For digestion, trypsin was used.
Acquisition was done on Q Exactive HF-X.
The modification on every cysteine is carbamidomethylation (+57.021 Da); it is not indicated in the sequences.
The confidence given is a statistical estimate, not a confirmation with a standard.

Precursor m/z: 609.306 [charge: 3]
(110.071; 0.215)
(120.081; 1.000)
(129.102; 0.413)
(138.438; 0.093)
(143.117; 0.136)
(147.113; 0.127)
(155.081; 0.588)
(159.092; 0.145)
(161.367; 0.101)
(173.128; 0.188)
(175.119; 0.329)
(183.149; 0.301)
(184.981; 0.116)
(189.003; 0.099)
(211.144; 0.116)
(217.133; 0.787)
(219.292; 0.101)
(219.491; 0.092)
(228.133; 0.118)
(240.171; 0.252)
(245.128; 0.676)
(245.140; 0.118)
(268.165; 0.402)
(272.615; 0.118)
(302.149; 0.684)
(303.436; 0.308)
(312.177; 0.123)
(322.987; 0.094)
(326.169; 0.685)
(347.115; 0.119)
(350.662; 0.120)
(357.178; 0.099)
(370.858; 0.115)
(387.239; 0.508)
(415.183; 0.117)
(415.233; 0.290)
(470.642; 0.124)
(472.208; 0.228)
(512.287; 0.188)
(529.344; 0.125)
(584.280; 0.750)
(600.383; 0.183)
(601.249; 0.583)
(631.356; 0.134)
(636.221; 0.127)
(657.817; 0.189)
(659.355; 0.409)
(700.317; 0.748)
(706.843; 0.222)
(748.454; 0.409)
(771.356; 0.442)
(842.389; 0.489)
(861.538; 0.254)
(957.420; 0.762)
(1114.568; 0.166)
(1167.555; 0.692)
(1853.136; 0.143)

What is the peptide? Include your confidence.
FPGIPFPLDAAVECHR
Assignment confidence: confident

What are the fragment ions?
immonium F 120.081 | a2 217.133 | y8 957.420 | y10(2+) 584.280 | y5 700.317 | y10 1167.555 | internal PLD 326.169 | b3 302.149 | b2 245.128 | internal PG 155.081 | y4 601.249 | a4 387.239 | y7 842.389 | y6 771.356 | b6 659.355 | internal PGI 268.165 | y1 175.119 | internal IP-CO 183.149 | b4 415.233 | y3 472.208 | immonium H 110.071 | y11(2+) 657.817 | b5 512.287 | a6 631.356 | y2 312.177 | y5(2+) 350.662 | internal IP 211.144
Probably mixed in: AGVEIFAVVVGR, 2+, precursor 608.86. Ions: b3 228.133 | b4 357.178 | y5 529.344 | y6 600.383